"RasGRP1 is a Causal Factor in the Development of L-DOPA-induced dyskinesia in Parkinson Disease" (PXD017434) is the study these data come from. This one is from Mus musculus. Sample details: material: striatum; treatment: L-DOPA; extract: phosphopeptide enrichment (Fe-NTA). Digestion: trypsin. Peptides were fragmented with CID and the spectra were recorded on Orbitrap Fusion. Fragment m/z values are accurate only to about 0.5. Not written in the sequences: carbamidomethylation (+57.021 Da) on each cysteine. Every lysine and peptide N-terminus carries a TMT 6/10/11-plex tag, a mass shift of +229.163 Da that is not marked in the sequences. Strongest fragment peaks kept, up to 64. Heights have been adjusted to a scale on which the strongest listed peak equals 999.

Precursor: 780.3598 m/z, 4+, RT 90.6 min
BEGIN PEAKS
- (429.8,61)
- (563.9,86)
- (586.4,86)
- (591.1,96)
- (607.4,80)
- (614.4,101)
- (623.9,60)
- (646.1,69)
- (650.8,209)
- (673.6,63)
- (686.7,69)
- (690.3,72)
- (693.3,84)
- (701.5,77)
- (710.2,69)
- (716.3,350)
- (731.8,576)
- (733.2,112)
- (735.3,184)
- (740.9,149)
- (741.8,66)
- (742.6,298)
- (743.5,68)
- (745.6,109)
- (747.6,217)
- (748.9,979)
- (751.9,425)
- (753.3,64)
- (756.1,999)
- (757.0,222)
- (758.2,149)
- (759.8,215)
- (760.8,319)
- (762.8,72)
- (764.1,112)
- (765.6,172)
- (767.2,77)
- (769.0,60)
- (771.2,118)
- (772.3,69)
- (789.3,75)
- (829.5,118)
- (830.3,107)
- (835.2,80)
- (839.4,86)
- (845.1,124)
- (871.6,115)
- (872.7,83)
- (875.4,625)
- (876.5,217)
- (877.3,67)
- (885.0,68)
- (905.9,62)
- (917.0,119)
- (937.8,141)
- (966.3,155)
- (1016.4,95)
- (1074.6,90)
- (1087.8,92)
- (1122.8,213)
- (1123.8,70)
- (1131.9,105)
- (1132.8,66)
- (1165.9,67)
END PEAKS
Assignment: LQDSSDPDTGSEEEVSSRLSPPHS[+79.9663]PR
Estimated probability: 50%
Other possibilities: LQDSSDPDTGSEEEVSSRLS[+79.9663]PPHSPR - 45%
Protein match: Rho guanine nucleotide exchange factor 2 (Arhgef2, Q60875)
Peaks accounted for (top candidate): 563.9: y9²⁺ or y15-H3PO4³⁺, 586.4: b3, 607.4: y10²⁺, 650.8: y11²⁺, 748.9: y20³⁺, 753.3: y6-NH3, 756.1: parent-H3PO4⁴⁺, 829.5: y14²⁺, 839.4: y7-H2O or y23-H2O³⁺, 845.1: y15-H3PO4²⁺ or y23³⁺, 875.4: b6, 876.5: b6 iso1, 885.0: y15-H2O²⁺, 937.8: y16²⁺, 966.3: y17²⁺, 1016.4: y18²⁺, 1122.8: y20²⁺ or b19-H2O²⁺, 1131.9: b19²⁺